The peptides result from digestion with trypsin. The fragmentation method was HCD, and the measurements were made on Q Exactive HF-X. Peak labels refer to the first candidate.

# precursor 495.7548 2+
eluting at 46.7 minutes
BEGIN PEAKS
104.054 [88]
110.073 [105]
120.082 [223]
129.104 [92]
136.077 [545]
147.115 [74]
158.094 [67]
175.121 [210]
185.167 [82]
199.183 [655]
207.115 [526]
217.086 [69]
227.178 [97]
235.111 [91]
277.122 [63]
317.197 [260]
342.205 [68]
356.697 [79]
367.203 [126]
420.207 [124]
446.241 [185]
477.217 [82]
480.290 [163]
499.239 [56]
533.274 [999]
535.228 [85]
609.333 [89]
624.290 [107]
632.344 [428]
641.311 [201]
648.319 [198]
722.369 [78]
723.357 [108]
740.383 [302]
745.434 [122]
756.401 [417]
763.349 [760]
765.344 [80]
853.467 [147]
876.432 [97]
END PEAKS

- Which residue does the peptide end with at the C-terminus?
  It is lysine (K).

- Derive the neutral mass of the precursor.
  989.495 Da, obtained as 2 × (m/z − 1.00728).

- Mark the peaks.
  y1 +K (147.115) | y3 +GY (367.203) | y4 +I (480.290) | y5 +E (609.333) | y6 +F (756.401) | b2 +AY (235.111) | y1-18 (129.104) | a2 (207.115) | imm. F (120.082) | imm. Y (136.077)

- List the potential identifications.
  AYFEIGYK (confident, 99%)

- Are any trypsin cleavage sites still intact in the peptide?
  No missed sites.

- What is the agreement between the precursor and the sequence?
  The computed m/z is 495.7502; the error is therefore +9.3 ppm.

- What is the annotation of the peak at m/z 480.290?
  The signal at m/z 480.290 is annotated y4: the last 4 residues (IGYK), charge 1+.

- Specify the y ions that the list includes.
  y1, y3, y4, y5 and y6.